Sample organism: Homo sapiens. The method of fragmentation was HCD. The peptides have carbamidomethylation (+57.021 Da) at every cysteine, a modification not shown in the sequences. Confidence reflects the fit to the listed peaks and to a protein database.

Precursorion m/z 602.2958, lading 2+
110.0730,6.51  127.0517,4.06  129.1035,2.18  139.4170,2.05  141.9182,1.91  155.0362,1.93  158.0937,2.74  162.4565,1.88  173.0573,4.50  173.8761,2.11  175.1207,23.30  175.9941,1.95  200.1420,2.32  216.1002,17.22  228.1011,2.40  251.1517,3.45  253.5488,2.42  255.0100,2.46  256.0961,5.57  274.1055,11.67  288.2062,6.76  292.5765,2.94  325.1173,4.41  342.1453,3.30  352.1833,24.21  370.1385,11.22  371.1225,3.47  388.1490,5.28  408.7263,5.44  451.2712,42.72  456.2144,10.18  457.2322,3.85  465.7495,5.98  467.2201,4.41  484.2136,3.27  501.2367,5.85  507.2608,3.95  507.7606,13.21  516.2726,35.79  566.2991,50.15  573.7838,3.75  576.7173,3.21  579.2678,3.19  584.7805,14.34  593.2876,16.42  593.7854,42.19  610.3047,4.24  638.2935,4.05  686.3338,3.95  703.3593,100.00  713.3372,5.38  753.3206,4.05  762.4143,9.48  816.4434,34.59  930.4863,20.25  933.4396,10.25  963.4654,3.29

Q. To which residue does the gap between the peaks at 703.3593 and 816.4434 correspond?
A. Gap 113.0841: leucine or isoleucine (L/I), residue mass 113.0841.

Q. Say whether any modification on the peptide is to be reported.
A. None.

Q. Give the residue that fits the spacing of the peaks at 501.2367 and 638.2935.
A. The two peaks differ by 137.0568; this matches histidine (H), residue mass 137.0589.

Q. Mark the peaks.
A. 703.36 y5; 566.30 y4; 451.27 y3; 593.79 prec-NH3 2+; 516.27 y8 2+; 816.44 y6; 352.18 y5 2+; 175.12 y1; 930.49 y7; 216.10 int. TN; 593.29 prec-H2O 2+; 507.76 y8-NH3 2+; 274.11 b3; 370.14 b4-H2O; 288.21 y2; 110.07 Imm-H; 465.75 y7 2+; 501.24 b5; 256.10 b3-H2O; 408.73 y6 2+; 388.15 b4; 173.06 b2; 610.30 a6; 753.32 b7; 638.29 b6; 686.33 y5-NH3; 457.23 y7-NH3 2+; 573.78 y9 2+; 371.12 b4-NH3; 251.15 int. LH; 484.21 b5-NH3; 158.09 y1-NH3

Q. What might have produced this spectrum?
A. GDTNLHDYLR
Match confidence: 0.99

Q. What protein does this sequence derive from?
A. GTPase IMAP family member 4 (GIMAP4, Q9NUV9), residues 160 to 169.

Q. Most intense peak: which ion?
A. The peak at m/z 703.3593 belongs to y5, i.e. the last 5 residues (HDYLR), charge 1+.